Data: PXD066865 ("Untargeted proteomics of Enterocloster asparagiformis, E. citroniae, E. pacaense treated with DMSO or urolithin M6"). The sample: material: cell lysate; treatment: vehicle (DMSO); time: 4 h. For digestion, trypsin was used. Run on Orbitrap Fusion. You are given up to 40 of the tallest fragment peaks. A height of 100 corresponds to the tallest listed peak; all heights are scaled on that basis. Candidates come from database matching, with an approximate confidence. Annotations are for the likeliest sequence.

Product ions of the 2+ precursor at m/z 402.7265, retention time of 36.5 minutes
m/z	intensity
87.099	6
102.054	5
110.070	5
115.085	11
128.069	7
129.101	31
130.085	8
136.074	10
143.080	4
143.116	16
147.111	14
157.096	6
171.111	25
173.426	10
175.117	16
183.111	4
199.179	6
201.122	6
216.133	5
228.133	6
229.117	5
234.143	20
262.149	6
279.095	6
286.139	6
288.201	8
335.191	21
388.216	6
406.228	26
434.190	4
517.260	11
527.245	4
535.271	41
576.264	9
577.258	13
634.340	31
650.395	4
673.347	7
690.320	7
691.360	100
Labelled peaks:
147.111 → y1
234.143 → y2
335.191 → y3
406.228 → y4
535.271 → y5
634.340 → y6
691.360 → y7
171.111 → b2
129.101 → y1-H2O
130.085 → y1-NH3
216.133 → y2-H2O
388.216 → y4-H2O
517.260 → y5-H2O
673.347 → y7-H2O
143.116 → a2
157.096 → int. GV
201.122 → int. VE-CO
229.117 → int. VE
286.139 → int. GVE
102.054 → immonium E
Proposed peptide: LGVEATSK (confidence 99%)
Modified residues: none; Theoretical neutral mass: 803.4389 Da; Mass error: -0.5 ppm; Intensity explained: 72%; Bonds covered: 7 of 7; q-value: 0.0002; Order not shown by the fragments: none